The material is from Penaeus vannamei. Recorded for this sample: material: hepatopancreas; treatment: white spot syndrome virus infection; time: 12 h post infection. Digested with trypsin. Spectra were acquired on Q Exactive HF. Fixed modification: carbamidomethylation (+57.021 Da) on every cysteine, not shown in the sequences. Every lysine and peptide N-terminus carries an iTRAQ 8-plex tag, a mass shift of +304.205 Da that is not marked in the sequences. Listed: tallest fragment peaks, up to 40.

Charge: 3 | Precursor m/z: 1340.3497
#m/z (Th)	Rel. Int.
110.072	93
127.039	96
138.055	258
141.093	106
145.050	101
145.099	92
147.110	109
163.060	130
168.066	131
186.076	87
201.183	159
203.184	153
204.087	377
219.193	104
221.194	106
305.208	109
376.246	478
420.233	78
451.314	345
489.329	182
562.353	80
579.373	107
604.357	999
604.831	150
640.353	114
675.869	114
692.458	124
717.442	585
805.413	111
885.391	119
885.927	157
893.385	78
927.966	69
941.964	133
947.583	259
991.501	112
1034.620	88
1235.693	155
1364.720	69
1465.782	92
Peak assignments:
451.314 → y1
579.373 → y2
692.458 → y3
947.583 → y6
1034.620 → y7
1235.693 → y10
1364.720 → y11
1465.782 → y12
376.246 → b1
489.329 → b2
604.357 → b3
717.442 → b4
604.831 → b9(2+)
640.353 → b10(2+)
675.869 → b11(2+)
805.413 → b14(2+)
941.964 → b16(2+)
991.501 → b17(2+)
562.353 → y2-NH3
110.072 → immonium H
Possible peptides:
* AIDIPAQ[+0.9840]GHAASGDCIVSGWGALTEGGSSPSALQK via the M+1 peak (confidence 0.90)
Chemical formula: C159[13C]14H277N47[15N]2O58S
Precursor neutral mass: 4018.027 Da (M+1 peak)